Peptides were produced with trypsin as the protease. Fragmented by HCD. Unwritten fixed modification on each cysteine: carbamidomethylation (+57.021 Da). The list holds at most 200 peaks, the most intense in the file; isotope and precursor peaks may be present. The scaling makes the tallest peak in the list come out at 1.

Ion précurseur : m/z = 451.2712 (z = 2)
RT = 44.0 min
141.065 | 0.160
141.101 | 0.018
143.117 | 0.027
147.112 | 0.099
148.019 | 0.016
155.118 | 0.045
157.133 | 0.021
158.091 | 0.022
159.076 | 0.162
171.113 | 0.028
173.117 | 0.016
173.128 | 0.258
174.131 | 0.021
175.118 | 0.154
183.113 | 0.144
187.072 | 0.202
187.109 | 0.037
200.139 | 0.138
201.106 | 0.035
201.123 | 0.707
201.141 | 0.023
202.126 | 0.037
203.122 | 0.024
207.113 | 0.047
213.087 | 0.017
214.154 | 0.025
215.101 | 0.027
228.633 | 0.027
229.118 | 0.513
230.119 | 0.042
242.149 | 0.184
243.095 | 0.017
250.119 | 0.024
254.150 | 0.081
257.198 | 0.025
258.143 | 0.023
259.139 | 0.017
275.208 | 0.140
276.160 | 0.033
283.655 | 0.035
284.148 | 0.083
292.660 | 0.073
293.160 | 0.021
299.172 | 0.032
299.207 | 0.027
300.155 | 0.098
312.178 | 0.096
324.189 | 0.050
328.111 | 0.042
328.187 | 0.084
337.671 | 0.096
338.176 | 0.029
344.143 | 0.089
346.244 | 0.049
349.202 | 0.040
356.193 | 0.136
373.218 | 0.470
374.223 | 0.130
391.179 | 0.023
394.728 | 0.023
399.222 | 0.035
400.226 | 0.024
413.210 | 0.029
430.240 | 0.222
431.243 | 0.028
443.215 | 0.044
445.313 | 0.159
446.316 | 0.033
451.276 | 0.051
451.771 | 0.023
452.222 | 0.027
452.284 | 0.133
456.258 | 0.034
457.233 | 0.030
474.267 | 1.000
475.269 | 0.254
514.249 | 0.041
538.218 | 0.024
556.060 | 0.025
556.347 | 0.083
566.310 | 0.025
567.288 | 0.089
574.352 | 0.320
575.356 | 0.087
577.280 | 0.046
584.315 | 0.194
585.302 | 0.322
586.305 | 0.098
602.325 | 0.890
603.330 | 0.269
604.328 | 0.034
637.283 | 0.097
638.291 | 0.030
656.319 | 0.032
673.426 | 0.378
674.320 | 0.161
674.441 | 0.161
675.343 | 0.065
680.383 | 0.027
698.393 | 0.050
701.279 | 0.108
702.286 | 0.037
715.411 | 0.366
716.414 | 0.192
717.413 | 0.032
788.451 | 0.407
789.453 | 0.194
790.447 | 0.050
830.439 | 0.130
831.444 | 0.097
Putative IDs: {"LDVEVAKK": "99%"}
PTMs: none
Elemental formula: C40H72N10O13
Monoisotopic mass: 900.5280 Da
Precursor error: -0.2 ppm
Cleavages seen: 7 of 7
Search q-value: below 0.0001
Neutral mass: 900.528 Da
Residues whose order the peaks leave open: none
What each peak is: 147.112 = y1 +K; 275.208 = y2 +K; 346.244 = y3 +A; 445.313 = y4 +V; 574.352 = y5 +E; 673.426 = y6 +V; 788.451 = y7 +D; 394.728 = y7(2+); 229.118 = b2 +LD; 328.187 = b3 +V; 457.233 = b4 +E; 257.198 = y2-H2O; 556.347 = y5-H2O; 201.123 = a2; 299.207 = int VAK; 344.143 = int DVE; 399.222 = int VEVA; 443.215 = int DVEV; 202.126 = a2 13C; 230.119 = b2 13C; 446.316 = y4 13C; 575.356 = y5 13C; 789.453 = y7 13C
Apparently also in the isolation window: ADLQTPTR/2 at m/z 451.24, with 175.118 = y1; 187.072 = b2; 300.155 = b3; 373.218 = y3; 474.267 = y4; 602.325 = y5; 715.411 = y6; 830.439 = y7